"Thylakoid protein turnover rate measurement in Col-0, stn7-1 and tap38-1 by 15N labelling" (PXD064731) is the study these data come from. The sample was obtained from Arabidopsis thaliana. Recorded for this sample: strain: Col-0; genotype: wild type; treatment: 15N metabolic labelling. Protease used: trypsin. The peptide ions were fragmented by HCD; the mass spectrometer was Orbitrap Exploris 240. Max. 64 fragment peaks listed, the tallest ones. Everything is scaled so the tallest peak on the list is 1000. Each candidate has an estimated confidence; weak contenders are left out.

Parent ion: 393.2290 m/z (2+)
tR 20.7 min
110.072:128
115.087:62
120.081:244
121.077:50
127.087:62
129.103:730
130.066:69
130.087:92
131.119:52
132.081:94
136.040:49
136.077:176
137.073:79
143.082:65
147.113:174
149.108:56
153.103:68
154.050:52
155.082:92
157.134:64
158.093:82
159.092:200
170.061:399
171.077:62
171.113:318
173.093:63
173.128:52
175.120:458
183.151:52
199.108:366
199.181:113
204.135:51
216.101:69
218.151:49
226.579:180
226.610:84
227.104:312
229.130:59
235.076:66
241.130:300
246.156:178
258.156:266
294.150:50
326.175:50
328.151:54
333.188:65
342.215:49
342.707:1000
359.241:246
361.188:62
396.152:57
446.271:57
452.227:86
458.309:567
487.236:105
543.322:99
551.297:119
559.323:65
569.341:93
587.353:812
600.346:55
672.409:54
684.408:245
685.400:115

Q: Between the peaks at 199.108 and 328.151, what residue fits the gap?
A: Subtraction gives 129.043, which matches the residue mass of glutamate (E) (129.043).

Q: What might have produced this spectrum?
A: TPEVLAR (confidence 99%)

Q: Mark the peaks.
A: 342.71 y6^2; 587.35 y5; 458.31 y4; 175.12 y1; 199.11 b2; 171.11 a2; 227.10 internal PE; 359.24 y3; 684.41 y6; 246.16 y2; 569.34 y5-H2O; 158.09 y1-NH3; 229.13 y2-NH3; 328.15 b3; 342.22 y3-NH3

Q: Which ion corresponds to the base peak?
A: The annotation at m/z 342.707 is y6^2, which stands for the last 6 residues (PEVLAR), charge 2+.

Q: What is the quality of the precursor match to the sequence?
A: m/z (calc) = 393.2294; error = -1.1 ppm.

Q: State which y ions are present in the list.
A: y1, y2, y3, y4, y5 and y6.